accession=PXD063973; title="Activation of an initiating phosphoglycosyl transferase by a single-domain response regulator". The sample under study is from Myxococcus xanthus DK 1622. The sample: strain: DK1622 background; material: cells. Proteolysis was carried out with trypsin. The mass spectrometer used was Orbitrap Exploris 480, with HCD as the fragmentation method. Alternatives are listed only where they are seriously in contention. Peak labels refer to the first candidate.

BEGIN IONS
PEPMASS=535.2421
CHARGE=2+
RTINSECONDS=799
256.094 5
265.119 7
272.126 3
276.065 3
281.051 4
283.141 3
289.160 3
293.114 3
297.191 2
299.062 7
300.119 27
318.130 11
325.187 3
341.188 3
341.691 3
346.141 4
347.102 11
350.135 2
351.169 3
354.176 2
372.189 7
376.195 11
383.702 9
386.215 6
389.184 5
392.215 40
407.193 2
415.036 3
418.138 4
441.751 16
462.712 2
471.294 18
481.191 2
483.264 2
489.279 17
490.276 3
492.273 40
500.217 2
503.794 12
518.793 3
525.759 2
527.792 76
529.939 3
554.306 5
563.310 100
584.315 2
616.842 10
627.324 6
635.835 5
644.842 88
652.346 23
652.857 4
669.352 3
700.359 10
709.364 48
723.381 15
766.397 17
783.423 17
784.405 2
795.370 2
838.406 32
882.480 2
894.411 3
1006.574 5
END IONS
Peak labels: y3 +GGR = 289.160; y4 +S = 376.195; y5 +L = 489.279; y6 +Y = 652.346; y7 +A = 723.381; y8 +D = 838.406; b3 +AC(cam)D = 347.102; b4 +A = 418.138
Best match: AC(cam)DAYLSGGR
Confidence in the match: 0.90
Elemental formula: C43H68N14O16S | Precursor mass error: +3.6 ppm | Cleavages seen: 6 of 9 | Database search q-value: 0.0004 | From protein: Glutamate synthase, small subunit (MXAN_3918, Q1D5H5) | Order not shown by the fragments: A1-C2, G8-R10
Another precursor seems to contribute: STEYAATVPSGRPGGR [z=3] - b3 = 318.130; y4 = 386.215; b4 = 481.191; y8 = 783.423